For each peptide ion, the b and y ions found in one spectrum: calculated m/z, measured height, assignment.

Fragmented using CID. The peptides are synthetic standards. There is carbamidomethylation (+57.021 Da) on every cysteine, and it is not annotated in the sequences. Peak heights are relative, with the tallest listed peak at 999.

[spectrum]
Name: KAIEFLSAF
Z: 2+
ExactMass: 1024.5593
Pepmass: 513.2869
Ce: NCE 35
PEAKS
[166.086, 310][y(1)] [237.123, 140][y(2)] [295.171, 10][b(5)^2] [313.223, 70][b(3)]
[324.155, 200][y(3)] [395.229, 10][b(7)^2] [430.747, 60][b(8)^2] [437.239, 180][y(4)]
[442.266, 160][b(4)] [584.308, 150][y(5)] [589.334, 210][b(5)] [702.419, 509][b(6)]
[713.350, 90][y(6)] [789.451, 280][b(7)] [826.435, 20][y(7)] [860.488, 999][b(8)]

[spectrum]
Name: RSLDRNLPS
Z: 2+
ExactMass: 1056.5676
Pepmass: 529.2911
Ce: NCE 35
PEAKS
[203.103, 230][y(2)] [244.140, 30][b(2)] [293.669, 10][y(5)^2] [314.680, 160][b(5)^2]
[316.187, 20][y(3)] [351.182, 10][y(6)^2] [357.224, 110][b(3)] [371.701, 500][b(6)^2]
[407.725, 10][y(7)^2] [428.243, 480][b(7)^2] [430.230, 10][y(4)] [451.241, 50][y(8)^2]
[472.251, 999][b(4)] [476.770, 410][b(8)^2] [586.331, 859][y(5)] [628.353, 50][b(5)]
[701.358, 210][y(6)] [742.395, 30][b(6)] [814.442, 70][y(7)] [855.480, 20][b(7)]
[901.474, 210][y(8)]

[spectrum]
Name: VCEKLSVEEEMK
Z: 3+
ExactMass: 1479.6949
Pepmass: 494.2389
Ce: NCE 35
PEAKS
[147.113, 20][y(1)] [259.126, 20][b(4)^2] [260.106, 120][b(2)] [278.153, 160][y(2)]
[315.668, 10][b(5)^2] [359.184, 30][b(6)^2] [382.678, 60][y(6)^2] [389.149, 60][b(3)]
[407.196, 50][y(3)] [408.718, 60][b(7)^2] [426.194, 30][y(7)^2] [473.239, 100][b(8)^2]
[482.736, 120][y(8)^2] [517.244, 30][b(4)] [536.238, 100][y(4)] [537.760, 60][b(9)^2]
[546.784, 60][y(9)^2] [602.282, 430][b(10)^2] [611.305, 569][y(10)^2] [630.328, 70][b(5)]
[665.281, 210][y(5)] [667.802, 40][b(11)^2] [691.321, 999][y(11)^2] [717.360, 60][b(6)]
[764.349, 50][y(6)] [816.428, 40][b(7)] [851.382, 50][y(7)] [945.471, 30][b(8)]
[964.466, 40][y(8)]

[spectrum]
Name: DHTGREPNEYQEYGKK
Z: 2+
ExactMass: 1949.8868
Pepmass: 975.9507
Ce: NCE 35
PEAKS
[332.229, 20][y(3)] [354.141, 20][b(3)] [495.293, 60][y(4)] [567.263, 20][b(5)]
[600.257, 20][b(10)^2] [624.335, 50][y(5)] [664.287, 50][b(11)^2] [692.823, 30][y(11)^2]
[696.306, 70][b(6)] [728.808, 40][b(12)^2] [752.394, 30][y(6)] [770.873, 10][y(12)^2]
[793.359, 10][b(7)] [799.384, 10][y(13)^2] [810.340, 20][b(13)^2] [838.850, 80][b(14)^2]
[849.908, 50][y(14)^2] [902.898, 80][b(15)^2] [915.457, 60][y(7)] [918.437, 999][y(15)^2]
[1036.444, 110][b(9)] [1044.500, 20][y(8)] [1199.508, 80][b(10)] [1255.595, 50][y(10)]
[1327.566, 80][b(11)] [1456.609, 180][b(12)] [1597.760, 20][y(13)] [1619.672, 90][b(13)]
[1676.694, 40][b(14)]

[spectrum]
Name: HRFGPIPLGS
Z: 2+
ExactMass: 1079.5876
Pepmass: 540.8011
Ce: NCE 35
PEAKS
[276.155, 20][y(3)] [294.167, 90][b(2)] [354.701, 120][b(6)^2] [373.208, 589][y(4)]
[403.227, 230][b(7)^2] [441.236, 20][b(3)] [459.769, 490][b(8)^2] [488.280, 420][b(9)^2]
[498.257, 20][b(4)] [583.345, 10][y(6)] [640.366, 10][y(7)] [708.394, 999][b(6)]
[787.435, 80][y(8)] [918.531, 10][b(8)] [943.536, 20][y(9)]

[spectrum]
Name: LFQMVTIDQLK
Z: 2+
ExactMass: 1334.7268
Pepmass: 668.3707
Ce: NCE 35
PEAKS
[260.197, 40][y(2)] [261.160, 90][b(2)] [359.211, 10][y(6)^2] [388.255, 70][y(3)]
[389.218, 260][b(3)] [503.282, 460][y(4)] [520.259, 180][b(4)] [611.829, 100][y(10)^2]
[616.366, 300][y(5)] [619.327, 460][b(5)] [717.414, 999][y(6)] [720.375, 140][b(6)]
[816.483, 539][y(7)] [833.459, 100][b(7)] [947.523, 490][y(8)] [948.486, 240][b(8)]
[1075.582, 280][y(9)] [1076.544, 160][b(9)] [1189.629, 100][b(10)]

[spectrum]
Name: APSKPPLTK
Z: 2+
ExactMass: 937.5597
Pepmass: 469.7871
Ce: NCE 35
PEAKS
[147.113, 30][y(1)] [169.097, 70][b(2)] [248.160, 50][y(2)] [256.129, 50][b(3)]
[342.226, 20][y(6)^2] [384.224, 120][b(4)] [385.742, 100][y(7)^2] [396.734, 30][b(8)^2]
[434.269, 999][y(8)^2] [458.297, 90][y(4)] [555.350, 699][y(5)] [683.445, 110][y(6)]
[691.414, 90][b(7)] [770.477, 310][y(7)] [792.461, 90][b(8)] [867.530, 20][y(8)]

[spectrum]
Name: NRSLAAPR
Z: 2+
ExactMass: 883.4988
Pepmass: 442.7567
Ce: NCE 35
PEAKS
[175.119, 190][y(1)] [236.137, 20][b(4)^2] [264.169, 10][y(5)^2] [271.151, 190][b(2)]
[272.172, 220][y(2)] [307.174, 100][b(6)^2] [343.209, 190][y(3)] [355.701, 40][b(7)^2]
[358.183, 150][b(3)] [385.735, 160][y(7)^2] [414.246, 480][y(4)] [471.267, 40][b(4)]
[527.330, 240][y(5)] [542.305, 170][b(5)] [613.342, 799][b(6)] [614.362, 999][y(6)]
[710.394, 190][b(7)] [770.463, 20][y(7)]

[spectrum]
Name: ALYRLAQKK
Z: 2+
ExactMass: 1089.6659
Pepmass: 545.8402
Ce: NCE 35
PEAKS
[185.128, 20][b(2)] [275.208, 100][y(2)] [344.711, 10][b(6)^2] [372.248, 20][y(6)^2]
[403.266, 40][y(3)] [408.740, 20][b(7)^2] [453.780, 110][y(7)^2] [472.787, 50][b(8)^2]
[474.303, 50][y(4)] [504.293, 110][b(4)] [510.322, 60][y(8)^2] [587.388, 50][y(5)]
[617.377, 90][b(5)] [688.414, 290][b(6)] [743.489, 110][y(6)] [816.473, 759][b(7)]
[906.552, 70][y(7)] [944.568, 999][b(8)]

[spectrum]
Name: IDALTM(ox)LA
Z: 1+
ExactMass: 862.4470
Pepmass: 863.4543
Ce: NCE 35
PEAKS
[350.174, 40][y(3)] [451.222, 140][y(4)] [514.287, 20][b(5)] [564.306, 50][y(5)]
[635.343, 90][y(6)] [661.323, 430][b(6)] [750.370, 20][y(7)] [774.407, 999][b(7)]

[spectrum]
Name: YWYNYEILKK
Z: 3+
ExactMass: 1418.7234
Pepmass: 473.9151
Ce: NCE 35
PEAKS
[147.113, 20][y(1)] [251.192, 10][y(4)^2] [350.150, 210][b(2)] [388.292, 60][y(3)]
[397.245, 20][y(6)^2] [454.266, 50][y(7)^2] [501.376, 80][y(4)] [535.798, 999][y(8)^2]
[627.256, 40][b(4)] [628.837, 310][y(9)^2] [630.419, 50][y(5)] [790.320, 20][b(5)]
[793.482, 30][y(6)] [907.525, 10][y(7)] [919.362, 20][b(6)]

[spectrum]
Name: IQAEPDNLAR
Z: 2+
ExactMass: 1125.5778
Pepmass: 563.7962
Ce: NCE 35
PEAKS
[242.150, 320][b(2)] [246.156, 10][y(2)] [313.187, 100][b(3)] [343.185, 20][y(6)^2]
[442.230, 310][b(4)] [443.225, 50][y(8)^2] [473.283, 30][y(4)] [507.254, 100][y(9)^2]
[654.309, 10][b(6)] [685.363, 709][y(6)] [814.405, 180][y(7)] [885.442, 999][y(8)]
[952.473, 10][b(9)]